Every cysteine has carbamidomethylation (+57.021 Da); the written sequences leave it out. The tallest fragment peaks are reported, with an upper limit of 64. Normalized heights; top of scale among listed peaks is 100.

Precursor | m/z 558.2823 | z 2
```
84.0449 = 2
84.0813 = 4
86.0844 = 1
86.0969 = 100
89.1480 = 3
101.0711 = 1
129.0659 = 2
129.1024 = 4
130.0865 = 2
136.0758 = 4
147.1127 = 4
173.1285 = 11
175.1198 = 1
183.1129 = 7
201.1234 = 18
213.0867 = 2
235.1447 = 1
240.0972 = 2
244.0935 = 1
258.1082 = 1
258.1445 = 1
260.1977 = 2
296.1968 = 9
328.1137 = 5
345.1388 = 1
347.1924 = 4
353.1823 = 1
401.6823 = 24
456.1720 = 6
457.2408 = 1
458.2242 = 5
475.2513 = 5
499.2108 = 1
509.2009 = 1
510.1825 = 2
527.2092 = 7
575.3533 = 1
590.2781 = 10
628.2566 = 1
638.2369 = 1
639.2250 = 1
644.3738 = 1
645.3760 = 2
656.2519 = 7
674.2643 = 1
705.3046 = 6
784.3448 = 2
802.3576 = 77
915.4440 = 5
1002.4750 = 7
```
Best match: ISIPDDQAEK
Probability correct: 0.99
Competing matches: none found
PTMs: none
Theoretical neutral mass: 1114.5506 Da
Precursor error: -0.5 ppm
From protein: Acyl carrier protein (acpP, D8DXQ0)
Protein positions: 53-62
Protein's organism: Segatella baroniae
Observed mass: 1114.550 Da
Peptide ends: one end was not made by the enzyme
Order not fixed by the main ion series: A8-E9
Peaks accounted for: y1 147.11, y3 347.19, y4 475.25, y5 590.28, y6 705.30, y7 802.36, y7^2+ 401.68, y8 915.44, y8^2+ 458.22, y9 1002.48, b2 201.12, y1-H2O 129.10, y1-NH3 130.09, y2-H2O 258.14, y4-H2O 457.24, y7-H2O 784.34, b2-H2O 183.11, b3-H2O 296.20, a2 173.13, internal PD 213.09, internal DQ 244.09, internal PDD 328.11, internal PDDQ 456.17, internal PDDQA 527.21, internal PDDQAE 656.25, imm(E-H2O) 84.04, imm(K-NH3) 84.08, imm(L/I) 86.10, imm(Q) 101.07

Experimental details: The sample originates from Segatella baroniae B14. Enzyme: trypsin. Acquired on Q Exactive HF with HCD.